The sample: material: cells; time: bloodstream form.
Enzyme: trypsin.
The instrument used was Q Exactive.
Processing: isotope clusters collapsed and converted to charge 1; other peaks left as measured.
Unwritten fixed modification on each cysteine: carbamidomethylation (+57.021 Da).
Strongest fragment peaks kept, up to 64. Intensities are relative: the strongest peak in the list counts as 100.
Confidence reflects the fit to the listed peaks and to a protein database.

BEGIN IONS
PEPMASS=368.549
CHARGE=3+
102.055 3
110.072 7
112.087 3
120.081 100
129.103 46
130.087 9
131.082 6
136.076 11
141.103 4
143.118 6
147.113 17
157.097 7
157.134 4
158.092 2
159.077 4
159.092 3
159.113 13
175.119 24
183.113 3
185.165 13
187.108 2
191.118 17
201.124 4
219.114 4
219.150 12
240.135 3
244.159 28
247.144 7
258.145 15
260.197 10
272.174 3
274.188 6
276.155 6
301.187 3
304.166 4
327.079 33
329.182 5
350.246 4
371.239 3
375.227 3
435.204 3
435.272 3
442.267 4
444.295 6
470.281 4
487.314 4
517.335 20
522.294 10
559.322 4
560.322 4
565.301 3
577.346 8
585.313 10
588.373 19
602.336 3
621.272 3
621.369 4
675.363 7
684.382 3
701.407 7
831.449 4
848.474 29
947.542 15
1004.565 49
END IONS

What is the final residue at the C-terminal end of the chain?
Arginine, R.

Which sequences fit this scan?
VGVFVDGVRR
Certainty: 0.99

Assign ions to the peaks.
175.119  y1
487.314  y4
244.159  y4++
602.336  y5
701.407  y6
848.474  y7
947.542  y8
1004.565  y9
157.097  b2
158.092  y1-NH3
470.281  y4-NH3
585.313  y5-NH3
684.382  y6-NH3
831.449  y7-NH3
129.103  a2
219.150  internal VF-CO
247.144  internal VF
304.166  internal GVF
112.087  imm(R-NH3)
120.081  imm(F)